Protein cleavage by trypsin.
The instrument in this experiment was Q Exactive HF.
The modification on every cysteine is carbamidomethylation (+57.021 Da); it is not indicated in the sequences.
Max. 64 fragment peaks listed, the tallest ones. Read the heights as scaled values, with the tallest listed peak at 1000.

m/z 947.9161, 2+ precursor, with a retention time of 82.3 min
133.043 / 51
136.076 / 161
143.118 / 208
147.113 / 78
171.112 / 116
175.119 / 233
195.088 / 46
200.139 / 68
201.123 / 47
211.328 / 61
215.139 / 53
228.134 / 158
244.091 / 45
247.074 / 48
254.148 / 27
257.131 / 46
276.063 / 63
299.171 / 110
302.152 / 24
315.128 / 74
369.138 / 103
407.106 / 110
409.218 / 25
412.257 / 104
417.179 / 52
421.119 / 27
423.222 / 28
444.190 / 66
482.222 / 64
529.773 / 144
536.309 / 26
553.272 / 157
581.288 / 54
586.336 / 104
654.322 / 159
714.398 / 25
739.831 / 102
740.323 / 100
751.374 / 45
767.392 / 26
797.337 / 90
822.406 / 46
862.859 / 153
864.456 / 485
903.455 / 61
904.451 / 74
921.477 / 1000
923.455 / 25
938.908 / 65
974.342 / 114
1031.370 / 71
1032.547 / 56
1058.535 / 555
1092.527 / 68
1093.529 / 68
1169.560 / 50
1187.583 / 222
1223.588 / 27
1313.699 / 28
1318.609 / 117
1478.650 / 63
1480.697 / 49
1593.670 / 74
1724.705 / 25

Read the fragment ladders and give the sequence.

The precursor has m/z 947.9161 and charge 2+, which gives a neutral mass of 1893.818 Da.

y series from the C-terminal end, starting value H2O + H+ (19.018):
y1 175.119: +156.101 = R
y3 409.218: +234.099 = a mass that would fit A + Y, or F + S, or H + P
y5 553.272: +144.054 = a mass that would fit G + S
y6 654.322: +101.050 = T
y7 767.392: +113.070 = L/I
y8 864.456: +97.064 = P
y9 921.477: +57.021 = G
y10 1058.535: +137.058 = H
y11 1187.583: +129.048 = E
y12 1318.609: +131.026 = M
y13 1478.650: +160.041 = C(+57.02)
y14 1593.670: +115.020 = D
y15 1724.705: +131.035 = M
MH+ exceeds the last y ion by 170.12, corresponding to a mass that would fit A + V, or G + L/I

We read the b series from the N-terminus, starting from a proton (1.007):
b2 171.112: +170.105 = a mass that would fit A + V, or G + L/I
b3 302.152: +131.040 = M
b4 417.179: +115.027 = D
b? 974.342: +557.163 = a gap (residues unknown)
b? 1031.370: +57.028 = G

These steps get as far as [170.105 Da]MDCMEHGPLT[144.054 Da][234.099 Da]R, leaving the gaps open. Leu and Ile weigh the same, so both are written L.

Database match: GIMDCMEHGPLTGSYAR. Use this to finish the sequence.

GI accounts for the 170.105 gap (calc. 170.106).
GS accounts for the 144.054 gap (calc. 144.053).
YA accounts for the 234.099 gap (calc. 234.100).
Whole peptide: calculated 1893.817 Da, measured 1893.818.

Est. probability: 99%
Peak assignments: y(1) +R 175.12, y(3) +YA 409.22, y(5) +GS 553.27, y(6) +T 654.32, y(7) +L 767.39, y(8) +P 864.46, y(9) +G 921.48, y(10) +H 1058.54, y(10)²⁺ 529.77, y(11) +E 1187.58, y(12) +M 1318.61, y(13) +C 1478.65, y(13)²⁺ 739.83, y(14) +D 1593.67, y(14)²⁺ 797.34, y(15) +M 1724.71, y(15)²⁺ 862.86, b(2) +GI 171.11, b(3) +M 302.15, b(4) +D 417.18, b(8) 974.34, b(9) +G 1031.37, y(9)-H2O 903.46, y(9)-NH3 904.45, y(11)-H2O 1169.56, a(2) 143.12, parent-H2O²⁺ 938.91, int. HG 195.09, int. LT 215.14, int. MD 247.07, int. DC 276.06, int. MDC 407.11, int. CME 421.12, immonium C(cam) 133.04, immonium Y 136.08